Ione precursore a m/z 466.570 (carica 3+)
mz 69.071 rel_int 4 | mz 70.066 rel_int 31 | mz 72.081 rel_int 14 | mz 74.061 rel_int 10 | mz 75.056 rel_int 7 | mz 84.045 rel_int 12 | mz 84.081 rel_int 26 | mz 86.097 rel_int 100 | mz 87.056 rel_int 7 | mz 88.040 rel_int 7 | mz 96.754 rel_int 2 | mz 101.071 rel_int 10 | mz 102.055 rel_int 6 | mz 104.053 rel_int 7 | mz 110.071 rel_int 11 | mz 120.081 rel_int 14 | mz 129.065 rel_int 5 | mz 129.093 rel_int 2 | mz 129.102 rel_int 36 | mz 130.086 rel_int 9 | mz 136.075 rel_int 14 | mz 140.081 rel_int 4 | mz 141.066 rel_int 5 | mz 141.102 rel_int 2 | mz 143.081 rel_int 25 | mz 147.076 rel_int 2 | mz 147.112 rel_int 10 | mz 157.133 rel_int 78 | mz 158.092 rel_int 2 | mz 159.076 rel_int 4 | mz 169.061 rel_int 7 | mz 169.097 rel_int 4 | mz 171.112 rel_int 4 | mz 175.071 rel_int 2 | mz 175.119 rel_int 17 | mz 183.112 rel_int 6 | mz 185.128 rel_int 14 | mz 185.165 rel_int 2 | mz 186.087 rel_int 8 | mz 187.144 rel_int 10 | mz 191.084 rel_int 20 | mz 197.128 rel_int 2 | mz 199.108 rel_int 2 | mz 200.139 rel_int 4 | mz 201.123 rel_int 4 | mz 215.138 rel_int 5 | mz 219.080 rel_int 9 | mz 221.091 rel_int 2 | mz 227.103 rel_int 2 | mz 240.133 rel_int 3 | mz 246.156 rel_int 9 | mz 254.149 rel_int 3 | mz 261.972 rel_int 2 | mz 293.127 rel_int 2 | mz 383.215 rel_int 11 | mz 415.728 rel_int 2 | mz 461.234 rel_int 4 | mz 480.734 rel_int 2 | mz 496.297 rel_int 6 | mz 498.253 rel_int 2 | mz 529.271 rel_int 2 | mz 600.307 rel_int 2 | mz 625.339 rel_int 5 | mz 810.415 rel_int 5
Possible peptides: {"AISMGQGQEIHAR": "confident"}
PTMs: none
Formula: C57H96N20O19S
Theoretical neutral mass: 1396.6881 Da
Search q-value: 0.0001
Residues the ladder does not order: A1-I2, S3-M4, G5-Q6, G7-Q8
Labelled peaks: 86.097 is Imm-L/I, 157.133 is a2, 191.084 is internal SM-CO, 175.119 is y1, 185.128 is b2, 84.045 is Imm-E-H2O, 383.215 is y3, 110.071 is Imm-H, 101.071 is Imm-Q, 219.080 is internal SM, 246.156 is y2, 186.087 is internal GQ, 104.053 is Imm-M, 496.297 is y4, 102.055 is Imm-E, 183.112 is internal IS-H2O, 625.339 is y5, 810.415 is y7, 201.123 is internal IS, 461.234 is y8-NH3^2, 254.149 is b3-H2O, 158.092 is y1-NH3, 498.253 is y9^2

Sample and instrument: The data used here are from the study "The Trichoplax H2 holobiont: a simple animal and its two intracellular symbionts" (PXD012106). The specimen is from Trichoplax sp. H2. Digested with trypsin. The spectra come from Q Exactive, and fragmentation was by HCD.